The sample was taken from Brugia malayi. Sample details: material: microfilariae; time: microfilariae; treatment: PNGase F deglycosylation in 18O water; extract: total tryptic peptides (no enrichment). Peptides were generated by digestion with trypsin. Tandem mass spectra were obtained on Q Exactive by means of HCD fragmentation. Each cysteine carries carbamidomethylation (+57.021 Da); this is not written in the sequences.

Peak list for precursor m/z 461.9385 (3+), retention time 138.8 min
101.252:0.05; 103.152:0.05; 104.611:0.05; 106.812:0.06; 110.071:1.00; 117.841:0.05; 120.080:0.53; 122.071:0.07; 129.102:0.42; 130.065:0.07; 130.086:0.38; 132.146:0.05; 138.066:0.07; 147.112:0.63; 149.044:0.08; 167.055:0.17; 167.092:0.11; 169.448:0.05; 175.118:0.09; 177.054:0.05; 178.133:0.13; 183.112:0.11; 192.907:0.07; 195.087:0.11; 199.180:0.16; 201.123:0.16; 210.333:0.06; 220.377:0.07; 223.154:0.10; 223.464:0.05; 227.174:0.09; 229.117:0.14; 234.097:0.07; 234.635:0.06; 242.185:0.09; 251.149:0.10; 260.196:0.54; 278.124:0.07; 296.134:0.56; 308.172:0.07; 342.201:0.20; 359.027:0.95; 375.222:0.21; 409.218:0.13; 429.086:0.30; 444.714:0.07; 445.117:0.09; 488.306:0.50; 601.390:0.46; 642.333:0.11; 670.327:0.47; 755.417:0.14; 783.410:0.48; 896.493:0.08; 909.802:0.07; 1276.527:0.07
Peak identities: 147.112 (y1 +K), 260.196 (y2 +I), 375.222 (y3 +D), 488.306 (y4 +L), 601.390 (y5 +I), 296.134 (b3 +TGH), 409.218 (b4 +L), 670.327 (b7 +FGG), 783.410 (b8 +L), 896.493 (b9 +I), 129.102 (y1-18), 130.086 (y1-17), 242.185 (y2-18), 278.124 (b3-18), 642.333 (a7), 755.417 (a8), 167.092 (int GH-28), 195.087 (int GH), 199.180 (int LI-28), 201.123 (int LD-28), 223.154 (int HL-28), 227.174 (int LI), 229.117 (int LD), 251.149 (int HL), 308.172 (int GHL), 342.201 (int ILD), 110.071 (H immonium), 120.080 (F immonium)
Candidate peptides:
- TGHLFGGLILDIK 0.99
Chemical formula: C65H106N16O17; Monoisotopic mass: 1382.7922 Da; Explained intensity: 72%; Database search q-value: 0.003; Source protein: Anion exchange protein (Bma-abts-1, A0A4E9FGV2); Location: 483-495; Observed mass: 1382.794 Da; Residues the ladder does not order: T1-H3, F5-G7